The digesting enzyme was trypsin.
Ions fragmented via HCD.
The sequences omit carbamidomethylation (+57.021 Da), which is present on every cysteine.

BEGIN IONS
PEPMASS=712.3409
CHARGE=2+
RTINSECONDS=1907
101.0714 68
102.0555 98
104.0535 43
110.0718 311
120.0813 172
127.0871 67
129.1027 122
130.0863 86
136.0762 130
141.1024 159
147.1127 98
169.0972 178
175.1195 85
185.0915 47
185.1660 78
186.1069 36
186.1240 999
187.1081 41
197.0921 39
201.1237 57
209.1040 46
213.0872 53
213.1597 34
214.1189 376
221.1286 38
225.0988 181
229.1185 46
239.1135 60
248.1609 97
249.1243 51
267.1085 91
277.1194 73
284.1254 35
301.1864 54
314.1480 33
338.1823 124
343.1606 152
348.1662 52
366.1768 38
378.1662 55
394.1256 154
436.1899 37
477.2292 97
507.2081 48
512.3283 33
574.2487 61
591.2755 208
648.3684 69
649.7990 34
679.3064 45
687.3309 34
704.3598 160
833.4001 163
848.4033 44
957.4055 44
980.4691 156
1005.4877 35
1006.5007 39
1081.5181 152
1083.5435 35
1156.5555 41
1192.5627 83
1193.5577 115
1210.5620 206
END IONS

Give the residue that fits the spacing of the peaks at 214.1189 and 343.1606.
The distance between the peaks is 129.0417, which fits the residue mass of glutamate (E), 129.0426.

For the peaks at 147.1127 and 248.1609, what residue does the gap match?
The distance between the peaks is 101.0482, which fits the residue mass of threonine (T), 101.0477.

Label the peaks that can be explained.
147.1127 = y1 | 248.1609 = y2 | 477.2292 = y4 | 704.3598 = y6 | 980.4691 = y8 | 1081.5181 = y9 | 1210.5620 = y10 | 214.1189 = b2 | 343.1606 = b3 | 591.2755 = b5 | 833.4001 = b7 | 129.1027 = y1-H2O | 130.0863 = y1-NH3 | 687.3309 = y6-NH3 | 1192.5627 = y10-H2O | 197.0921 = b2-NH3 | 574.2487 = b5-NH3 | 186.1240 = a2 | 201.1237 = internal-VE-CO | 221.1286 = internal-TF-CO | 229.1185 = internal-VE | 249.1243 = internal-TF | 277.1194 = internal-FE | 378.1662 = internal-ETF | 507.2081 = internal-ETFE | 102.0555 = imm(E) | 120.0813 = imm(F) | 1193.5577 = y10-H2O isotope

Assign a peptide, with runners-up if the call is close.
NVETFEINNDTK (0.99)

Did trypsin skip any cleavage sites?
None.

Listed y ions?
y1, y2, y4, y6, y8, y9 and y10.

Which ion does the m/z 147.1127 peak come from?
You are looking at y1 at m/z 147.1127, which corresponds to the last residue (K), charge 1+.

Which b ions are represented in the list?
b2, b3, b5 and b7.